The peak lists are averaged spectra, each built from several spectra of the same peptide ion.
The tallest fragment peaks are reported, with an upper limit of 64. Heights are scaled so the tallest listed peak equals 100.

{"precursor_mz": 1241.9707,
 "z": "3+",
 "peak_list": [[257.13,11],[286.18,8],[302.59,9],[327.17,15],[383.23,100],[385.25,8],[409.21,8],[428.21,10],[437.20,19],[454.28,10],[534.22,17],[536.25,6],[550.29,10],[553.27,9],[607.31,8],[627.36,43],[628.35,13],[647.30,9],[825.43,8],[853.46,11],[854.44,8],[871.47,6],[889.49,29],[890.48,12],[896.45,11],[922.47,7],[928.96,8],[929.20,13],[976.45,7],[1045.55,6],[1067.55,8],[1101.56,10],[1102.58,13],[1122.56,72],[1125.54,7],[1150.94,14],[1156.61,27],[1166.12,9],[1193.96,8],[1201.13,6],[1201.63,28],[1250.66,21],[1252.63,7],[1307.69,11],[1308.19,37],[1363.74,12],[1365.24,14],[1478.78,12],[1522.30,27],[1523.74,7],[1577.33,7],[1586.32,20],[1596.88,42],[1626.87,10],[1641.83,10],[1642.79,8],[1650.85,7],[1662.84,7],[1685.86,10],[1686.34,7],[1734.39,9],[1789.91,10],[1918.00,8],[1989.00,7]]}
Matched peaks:
* 454.28 = y4
* 825.43 = y8
* 896.45 = y9 +A
* 1122.56 = y11 +PE
* 1250.66 = y12 +K
* 1363.74 = y13 +L
* 1101.56 = y20(2+)
* 1201.13 = y22(2+) +AQ
* 1308.19 = y24(2+) +N[Deamidated]V
* 1522.30 = y28(2+)
* 1586.32 = y29(2+) +Q
* 1685.86 = y31(2+) +AQ
* 1734.39 = y32(2+) +P
* 257.13 = b3 +AGQ
* 553.27 = b6 +PAQ
* 1478.78 = b28(2+)
* 1156.61 = y21-H2O(2+)
* 1577.33 = y29-H2O(2+)
* 1641.83 = y30-NH3(2+)
* 536.25 = b6-NH3
* 1789.91 = b18-H2O
* 1918.00 = b19-H2O
* 1626.87 = b31-H2O(2+)
* 286.18 = internal LTA
* 1686.34 = y31(2+) iso1
Ranking:
- AGQPAQQSDLIN[Deamidated]VAQLTAQYYVLKPEAGNAEHAVK (confidence 0.80)
- AGQPAQQSDLINVAQLTAQ[Deamidated]YYVLKPEAGNAEHAVK (confidence 0.10)
Source protein: Phosphoglucomutase (pgm, P36938)
Location: 7-41

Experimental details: The sample comes from Escherichia coli. Fragmentation | HCD.